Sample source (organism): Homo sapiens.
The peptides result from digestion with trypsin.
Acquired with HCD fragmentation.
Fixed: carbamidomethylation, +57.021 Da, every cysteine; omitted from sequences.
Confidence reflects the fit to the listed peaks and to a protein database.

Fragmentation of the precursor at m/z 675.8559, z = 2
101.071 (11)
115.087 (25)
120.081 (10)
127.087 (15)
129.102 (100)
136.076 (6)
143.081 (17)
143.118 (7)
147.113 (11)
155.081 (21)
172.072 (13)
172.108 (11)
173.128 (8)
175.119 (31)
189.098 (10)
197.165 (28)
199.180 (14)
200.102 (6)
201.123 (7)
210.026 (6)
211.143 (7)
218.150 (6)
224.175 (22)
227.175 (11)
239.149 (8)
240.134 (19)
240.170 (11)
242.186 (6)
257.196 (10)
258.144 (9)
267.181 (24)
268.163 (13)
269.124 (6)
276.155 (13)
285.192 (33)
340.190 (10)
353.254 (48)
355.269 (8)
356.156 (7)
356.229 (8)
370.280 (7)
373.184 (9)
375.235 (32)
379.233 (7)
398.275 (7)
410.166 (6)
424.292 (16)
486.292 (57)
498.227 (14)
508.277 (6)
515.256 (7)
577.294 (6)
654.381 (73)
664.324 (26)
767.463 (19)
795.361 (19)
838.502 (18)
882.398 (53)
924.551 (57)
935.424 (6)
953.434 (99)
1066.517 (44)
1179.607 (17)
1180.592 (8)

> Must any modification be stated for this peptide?
Yes, it is modified: carbamylation on the N-terminus.

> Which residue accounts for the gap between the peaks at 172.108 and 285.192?
The gap is 113.084, which matches leucine or isoleucine (L/I), residue mass 113.084.

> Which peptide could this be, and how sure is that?
(+43.01)-KLIASMSSDSLR
Conf.: 99%
Also possible: -

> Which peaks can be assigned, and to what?
y(1)+ (175.12) | y(3)+ (375.24) | y(5)+ (577.29) | y(6)+ (664.32) | y(7)+ (795.36) | y(8)+ (882.40) | y(9)+ (953.43) | y(10)+ (1066.52) | y(11)+ (1179.61) | b(1)+ (172.11) | b(2)+ (285.19) | b(3)+ (398.28) | y(9)-H2O+ (935.42) | b(2)-H2O+ (267.18) | b(2)-NH3+ (268.16) | a(2)+ (257.20) | a(3)+ (370.28)

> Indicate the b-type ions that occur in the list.
b1, b2 and b3.